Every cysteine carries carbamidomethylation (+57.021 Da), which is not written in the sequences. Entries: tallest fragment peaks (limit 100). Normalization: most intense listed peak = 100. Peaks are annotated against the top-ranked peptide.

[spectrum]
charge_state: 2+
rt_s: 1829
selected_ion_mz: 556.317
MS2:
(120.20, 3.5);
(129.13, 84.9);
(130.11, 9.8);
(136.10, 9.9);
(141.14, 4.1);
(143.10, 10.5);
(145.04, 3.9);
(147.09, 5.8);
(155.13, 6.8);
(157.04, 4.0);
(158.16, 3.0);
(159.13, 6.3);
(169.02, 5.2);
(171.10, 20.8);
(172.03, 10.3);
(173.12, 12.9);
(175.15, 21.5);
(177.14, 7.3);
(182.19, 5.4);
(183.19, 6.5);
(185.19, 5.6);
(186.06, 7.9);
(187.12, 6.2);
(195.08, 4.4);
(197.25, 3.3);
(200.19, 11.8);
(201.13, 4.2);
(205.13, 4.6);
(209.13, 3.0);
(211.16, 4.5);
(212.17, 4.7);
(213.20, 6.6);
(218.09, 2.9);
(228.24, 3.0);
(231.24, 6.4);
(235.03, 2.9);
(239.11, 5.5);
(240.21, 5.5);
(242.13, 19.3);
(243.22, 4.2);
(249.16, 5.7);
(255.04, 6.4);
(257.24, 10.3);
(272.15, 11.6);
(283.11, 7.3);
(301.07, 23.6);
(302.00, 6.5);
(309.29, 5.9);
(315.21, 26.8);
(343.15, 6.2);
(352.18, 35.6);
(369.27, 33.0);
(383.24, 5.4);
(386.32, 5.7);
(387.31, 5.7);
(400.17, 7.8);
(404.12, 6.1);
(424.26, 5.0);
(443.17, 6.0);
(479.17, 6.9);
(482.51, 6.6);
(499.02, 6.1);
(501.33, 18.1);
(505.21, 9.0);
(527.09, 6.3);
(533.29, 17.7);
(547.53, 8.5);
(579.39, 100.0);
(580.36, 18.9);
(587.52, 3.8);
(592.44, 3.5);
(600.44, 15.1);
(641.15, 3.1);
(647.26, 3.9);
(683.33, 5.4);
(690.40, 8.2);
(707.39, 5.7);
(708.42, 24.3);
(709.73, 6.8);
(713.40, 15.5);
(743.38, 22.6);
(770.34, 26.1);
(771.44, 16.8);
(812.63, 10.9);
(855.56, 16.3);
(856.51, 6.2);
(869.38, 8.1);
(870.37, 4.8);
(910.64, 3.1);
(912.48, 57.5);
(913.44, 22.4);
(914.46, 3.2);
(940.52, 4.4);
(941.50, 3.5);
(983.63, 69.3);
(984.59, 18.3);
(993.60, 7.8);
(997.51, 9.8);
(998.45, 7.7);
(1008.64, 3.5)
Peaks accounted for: 120.20 is immonium F; 175.15 is y1; 182.19 is b2-H2O; 183.19 is b2-NH3; 200.19 is b2; 239.11 is b3-H2O; 257.24 is b3; 272.15 is y2; 352.18 is y3-NH3; 369.27 is y3; 386.32 is b4-H2O; 533.29 is b5; 547.53 is prec-H2O²⁺; 579.39 is y5; 580.36 is y5 isotope; 690.40 is y6-H2O; 708.42 is y6; 743.38 is b7; 855.56 is y7; 856.51 is y7 isotope; 912.48 is y8; 913.44 is y8 isotope; 983.63 is y9; 984.59 is y9 isotope
Match: KAGFEPLPPR (confidence 99%)
Elemental formula: C52H82N14O13; Monoisotopic mass: 1110.6186 Da; Backbone bonds with an ion: 8 of 9; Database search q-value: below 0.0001; Protein: Dihydroxy-acid dehydratase (ilvD, I7FCR6)

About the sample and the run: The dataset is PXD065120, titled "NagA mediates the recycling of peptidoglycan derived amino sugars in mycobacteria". The sample was obtained from Mycolicibacterium smegmatis. Protein digestion was performed with trypsin. Tandem mass spectra were obtained on Orbitrap Fusion. Expect fragment mass errors of up to 0.5 m/z.